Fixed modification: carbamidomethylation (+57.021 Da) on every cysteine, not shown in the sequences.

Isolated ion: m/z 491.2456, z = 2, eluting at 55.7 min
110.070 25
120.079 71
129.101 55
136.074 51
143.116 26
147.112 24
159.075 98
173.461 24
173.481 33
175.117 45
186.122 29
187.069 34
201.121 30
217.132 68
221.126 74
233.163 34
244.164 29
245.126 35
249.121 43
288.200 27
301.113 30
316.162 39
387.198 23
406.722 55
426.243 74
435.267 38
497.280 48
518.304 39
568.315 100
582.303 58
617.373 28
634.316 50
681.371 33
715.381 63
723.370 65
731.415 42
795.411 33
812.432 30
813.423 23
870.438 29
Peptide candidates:
* DANVM(ox)FLR (99%)
Calculated mass: 980.4750 Da; Mass error: +1.7 ppm; Matched intensity: 33%; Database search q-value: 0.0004; Source protein: Collagen alpha-6(VI) chain-like protein (ROHU_035255, A0A498LQS3); Position in protein: 143-150; Protein's organism: Labeo rohita; Precursor neutral mass: 980.477 Da
Peak labels:
110.070 25 unassigned
120.079 71 F immonium
129.101 55 unassigned
136.074 51 unassigned
143.116 26 unassigned
147.112 24 unassigned
159.075 98 a2
173.461 24 unassigned
173.481 33 unassigned
175.117 45 y1
186.122 29 unassigned
187.069 34 b2
201.121 30 unassigned
217.132 68 unassigned
221.126 74 unassigned
233.163 34 unassigned
244.164 29 unassigned
245.126 35 unassigned
249.121 43 unassigned
288.200 27 y2
301.113 30 b3
316.162 39 unassigned
387.198 23 unassigned
406.722 55 unassigned
426.243 74 unassigned
435.267 38 y3
497.280 48 unassigned
518.304 39 y4-CH4SO
568.315 100 unassigned
582.303 58 y4
617.373 28 y5-CH4SO
634.316 50 unassigned
681.371 33 y5
715.381 63 unassigned
723.370 65 unassigned
731.415 42 y6-CH4SO
795.411 33 y6
812.432 30 unassigned
813.423 23 unassigned
870.438 29 unassigned
Probably mixed in: GIPFAAPPGR/2 at m/z 491.78, with y4 426.243, y5 497.280, y6 568.315, y7 715.381, y8 812.432

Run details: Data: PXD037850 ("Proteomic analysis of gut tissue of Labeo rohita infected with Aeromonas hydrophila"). Taxonomy: Labeo rohita. Sample conditions: material: intestine tissue; treatment: vehicle (PBS injection); time: 48 hours post infection. enzyme=trypsin. Instrument and fragmentation method: Orbitrap Fusion, HCD.